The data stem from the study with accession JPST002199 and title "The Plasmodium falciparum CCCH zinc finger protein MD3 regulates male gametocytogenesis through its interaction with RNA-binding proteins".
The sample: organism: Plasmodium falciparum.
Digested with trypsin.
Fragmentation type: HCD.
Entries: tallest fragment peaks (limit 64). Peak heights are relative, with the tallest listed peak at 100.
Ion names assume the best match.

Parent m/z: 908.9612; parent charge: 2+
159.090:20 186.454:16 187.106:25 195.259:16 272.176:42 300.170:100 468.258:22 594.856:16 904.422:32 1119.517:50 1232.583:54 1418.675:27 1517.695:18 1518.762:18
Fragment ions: 904.422: y8 | 1119.517: y10 | 1232.583: y11 | 1418.675: y13 | 300.170: b2 | 468.258: b4-H2O | 272.176: a2 | 187.106: int VS | 159.090: imm. W
Best hit: LWVSVITNGTQNNNEK
Chance of being right: 0.90
Alternatives: -
Modified residues: none
Chemical formula: C78H125N23O27
Calculated monoisotopic mass: 1815.9115 Da
Share of listed intensity explained: 81%
Order taken from the database: L1-W2, S4-V5, T7-N8, G9-K16